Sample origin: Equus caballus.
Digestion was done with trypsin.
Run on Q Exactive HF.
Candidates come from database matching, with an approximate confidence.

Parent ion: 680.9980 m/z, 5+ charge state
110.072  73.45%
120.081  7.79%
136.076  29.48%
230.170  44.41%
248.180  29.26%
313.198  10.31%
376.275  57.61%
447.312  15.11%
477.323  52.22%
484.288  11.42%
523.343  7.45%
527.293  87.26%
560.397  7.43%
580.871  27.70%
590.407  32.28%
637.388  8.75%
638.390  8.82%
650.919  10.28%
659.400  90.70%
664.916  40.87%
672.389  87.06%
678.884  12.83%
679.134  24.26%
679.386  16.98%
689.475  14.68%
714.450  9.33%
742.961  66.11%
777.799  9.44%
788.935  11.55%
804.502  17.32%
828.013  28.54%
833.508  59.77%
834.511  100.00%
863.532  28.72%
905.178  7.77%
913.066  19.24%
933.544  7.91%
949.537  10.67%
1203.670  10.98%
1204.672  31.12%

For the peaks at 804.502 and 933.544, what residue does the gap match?
Observed difference: 129.042. Matching residue: glutamate (E). Residue mass: 129.043.

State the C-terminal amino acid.
K (lysine).

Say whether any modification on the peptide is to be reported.
Yes, the peptide has a TMT 6/10/11-plex tag on the N-terminus and a TMT 6/10/11-plex tag on K28.

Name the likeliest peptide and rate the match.
[TMT6plex]-LVSRPPLPAPAVGIGAVHLQQHEDVLTK[TMT6plex], probability 0.99

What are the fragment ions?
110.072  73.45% [Imm-H]
120.081  7.79% [?]
136.076  29.48% [?]
230.170  44.41% [tag ion]
248.180  29.26% [?]
313.198  10.31% [?]
376.275  57.61% [y1]
447.312  15.11% [?]
477.323  52.22% [y2]
484.288  11.42% [?]
523.343  7.45% [?]
527.293  87.26% [y7-NH3²⁺]
560.397  7.43% [?]
580.871  27.70% [b9²⁺]
590.407  32.28% [y3]
637.388  8.75% [?]
638.390  8.82% [?]
650.919  10.28% [?]
659.400  90.70% [?]
664.916  40.87% [b11²⁺]
672.389  87.06% [?]
678.884  12.83% [?]
679.134  24.26% [?]
679.386  16.98% [?]
689.475  14.68% [y4]
714.450  9.33% [b12²⁺]
742.961  66.11% [b13²⁺]
777.799  9.44% [b21³⁺]
788.935  11.55% [y11²⁺]
804.502  17.32% [y5]
828.013  28.54% [b15²⁺]
833.508  59.77% [?]
834.511  100.00% [?]
863.532  28.72% [b16²⁺]
905.178  7.77% [?]
913.066  19.24% [b17²⁺]
933.544  7.91% [y6]
949.537  10.67% [?]
1203.670  10.98% [?]
1204.672  31.12% [?]

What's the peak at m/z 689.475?
m/z 689.475 is y4: the last 4 residues (VLTK), charge 1+.

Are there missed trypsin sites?
Missed sites: 0.

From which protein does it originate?
2-oxoadipate dehydrogenase complex component E1 (DHTKD1, F6YFS5), residues 890 to 917.